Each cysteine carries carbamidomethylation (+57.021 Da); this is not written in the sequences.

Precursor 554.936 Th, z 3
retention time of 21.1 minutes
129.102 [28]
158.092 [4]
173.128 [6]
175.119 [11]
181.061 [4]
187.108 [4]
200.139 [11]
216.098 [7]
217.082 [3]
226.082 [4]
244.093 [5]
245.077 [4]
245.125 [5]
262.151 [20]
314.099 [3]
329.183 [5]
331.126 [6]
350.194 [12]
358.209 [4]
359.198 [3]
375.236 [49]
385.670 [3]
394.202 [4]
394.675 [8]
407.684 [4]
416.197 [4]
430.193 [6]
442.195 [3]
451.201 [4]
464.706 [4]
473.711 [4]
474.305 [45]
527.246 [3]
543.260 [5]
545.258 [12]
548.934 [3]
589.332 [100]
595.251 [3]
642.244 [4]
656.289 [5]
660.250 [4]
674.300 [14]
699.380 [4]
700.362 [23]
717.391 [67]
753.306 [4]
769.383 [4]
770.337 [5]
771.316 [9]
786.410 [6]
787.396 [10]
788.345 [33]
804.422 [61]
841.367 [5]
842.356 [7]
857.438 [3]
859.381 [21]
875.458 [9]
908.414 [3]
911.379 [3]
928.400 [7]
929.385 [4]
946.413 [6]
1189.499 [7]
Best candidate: AKETDENASQDVLSR, 75%; else KAETDENASQDVLSR, 20%
The peaks leave doubt about the order of one residue pair.
Neutral mass: 1661.786 Da
Explained peaks for the first candidate: 158.092 (y1-NH3); 175.119 (y1); 200.139 (b2); 216.098 (int SQ); 217.082 (int TD); 226.082 (int EN-H2O); 244.093 (int EN); 245.077 (int DE); 245.125 (y2-NH3); 262.151 (y2); 329.183 (b3); 331.126 (int SQD); 350.194 (y6-H2O 2+); 358.209 (y3-NH3); 359.198 (y6 2+); 375.236 (y3); 385.670 (b7-H2O 2+); 394.202 (y7-NH3 2+); 394.675 (b7 2+); 430.193 (b8 2+); 464.706 (b9-H2O 2+); 473.711 (b9 2+); 474.305 (y4); 527.246 (b5-H2O); 545.258 (b5); 548.934 (precursor-H2O 3+); 589.332 (y5); 595.251 (b11 2+); 656.289 (b6-H2O); 674.300 (b6); 699.380 (y6-H2O); 700.362 (y6-NH3); 717.391 (y6); 770.337 (b7-H2O); 771.316 (b7-NH3); 786.410 (y7-H2O); 787.396 (y7-NH3); 788.345 (b7); 804.422 (y7); 841.367 (b8-H2O); 842.356 (b8-NH3); 859.381 (b8); 875.458 (y8); 928.400 (b9-H2O); 929.385 (b9-NH3); 946.413 (b9); 1189.499 (b11)

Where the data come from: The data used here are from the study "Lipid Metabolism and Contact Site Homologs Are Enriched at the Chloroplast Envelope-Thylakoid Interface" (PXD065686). Source species: Lathyrus oleraceus. Recorded for this sample: material: chloroplast membrane fraction; extract: sucrose gradient membrane fraction, in-gel tryptic digest. The protease here was trypsin. The instrument in this experiment was Orbitrap Eclipse.